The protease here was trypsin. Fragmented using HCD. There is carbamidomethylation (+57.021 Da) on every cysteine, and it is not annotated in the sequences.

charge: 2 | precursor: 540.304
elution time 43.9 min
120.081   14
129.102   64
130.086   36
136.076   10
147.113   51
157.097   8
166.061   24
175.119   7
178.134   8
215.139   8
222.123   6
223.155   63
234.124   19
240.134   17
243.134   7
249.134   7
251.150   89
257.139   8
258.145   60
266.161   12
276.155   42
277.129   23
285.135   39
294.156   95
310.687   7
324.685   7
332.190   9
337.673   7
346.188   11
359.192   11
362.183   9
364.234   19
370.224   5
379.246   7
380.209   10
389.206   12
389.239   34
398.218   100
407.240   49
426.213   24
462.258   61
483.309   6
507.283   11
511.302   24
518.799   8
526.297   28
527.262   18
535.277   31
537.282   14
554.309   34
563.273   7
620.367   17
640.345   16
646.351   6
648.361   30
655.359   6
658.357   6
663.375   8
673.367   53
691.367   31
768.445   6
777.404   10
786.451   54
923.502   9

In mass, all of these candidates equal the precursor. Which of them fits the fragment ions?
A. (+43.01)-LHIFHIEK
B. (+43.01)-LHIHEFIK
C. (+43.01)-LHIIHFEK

Option A. b and y ions with a match: 14 for A, 8 for B and 9 for C.

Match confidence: confident, 99%
Annotation:
| m/z | ion |
|---|---|
| 398.22 | internal HIF |
| 294.16 | b2+ |
| 251.15 | internal HI |
| 129.10 | a1+ |
| 223.16 | internal HI-CO |
| 462.26 | y7++ |
| 258.15 | y2-H2O+ |
| 786.45 | y6+ |
| 673.37 | y5+ |
| 147.11 | y1+ |
| 407.24 | b3+ |
| 276.16 | y2+ |
| 285.14 | internal FH |
| 130.09 | y1-NH3+ |
| 389.24 | y3+ |
| 554.31 | b4+ |
| 691.37 | b5+ |
| 535.28 | internal HIFH |
| 526.30 | y4+ |
| 511.30 | internal IFHI |
| 527.26 | internal FHIE |
| 120.08 | Imm-F |
| 266.16 | a2+ |
| 346.19 | b5++ |
| 923.50 | y7+ |
| 257.14 | internal FH-CO |
| 215.14 | internal IE-CO |
| 663.38 | a5+ |
| 157.10 | b1+ |
| 379.25 | a3+ |
| 243.13 | internal IE |
| 768.45 | y6-H2O+ |
| 655.36 | y5-H2O+ |